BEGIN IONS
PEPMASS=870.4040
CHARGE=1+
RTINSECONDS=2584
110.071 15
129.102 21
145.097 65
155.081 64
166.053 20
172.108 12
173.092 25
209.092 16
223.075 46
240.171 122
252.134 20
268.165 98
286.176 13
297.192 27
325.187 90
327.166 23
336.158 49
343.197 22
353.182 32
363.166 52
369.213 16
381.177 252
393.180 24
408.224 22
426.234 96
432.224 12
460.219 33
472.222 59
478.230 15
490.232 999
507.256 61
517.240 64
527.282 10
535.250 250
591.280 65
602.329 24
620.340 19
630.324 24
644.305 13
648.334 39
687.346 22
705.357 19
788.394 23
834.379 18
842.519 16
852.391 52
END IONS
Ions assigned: y5 = 490.232 | b4 = 381.177 | b6 = 535.250 | int(PGL) = 268.165 | y5-CH4SO = 426.234 | int(PGLG) = 325.187 | int(AT-CO) = 145.097 | y6 = 591.280 | b6-H2O = 517.240 | int(PG) = 155.081 | a6 = 507.256 | b4-H2O = 363.166 | precursor-H2O = 852.391 | y3 = 336.158 | y2 = 223.075 | b7 = 648.334 | b5-H2O = 460.219 | a4 = 353.182 | int(AT) = 173.092 | y4 = 393.180 | b7-H2O = 630.324 | int(ATPG) = 327.166 | b8-H2O = 687.346 | y1 = 166.053 | a3 = 252.134 | a7 = 620.340 | b8 = 705.357 | b2 = 209.092 | int(TPGL) = 369.213 | b5 = 478.230 | y7-H2O = 644.305 | y6-CH4SO = 527.282
Leading candidate: [Gln->pyro-Glu]-QPATPGLGM[Oxidation], probability 99%
Theoretical neutral mass: 869.3953 Da
Precursor mass error: +1.6 ppm
Share of listed intensity explained: 87%
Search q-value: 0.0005
From protein: Transmembrane emp24 domain-containing protein 9 (TMED9, Q9BVK6)
Order not shown by the fragments: Q1-P2

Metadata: In terms of species, the sample is from Homo sapiens. The study tests how the acetonitrile concentration used to elute MHC class I ligands from C18 cartridges changes which ligands are recovered, including modified peptides and allele-specific ligands. Immunoprecipitated MHC eluates from one cell line lysate were split and eluted with 5%, 20%, 35%, 50% acetonitrile or a sequential mix. The data also support a new MHC class I ligand prediction algorithm. Recorded for this sample: strain: LP-1; material: cell line MHC class I immunopeptides; extract: 35% acetonitrile C18 elution. No protease was added before measurement. Precursors were fragmented using HCD; instrument: Q Exactive.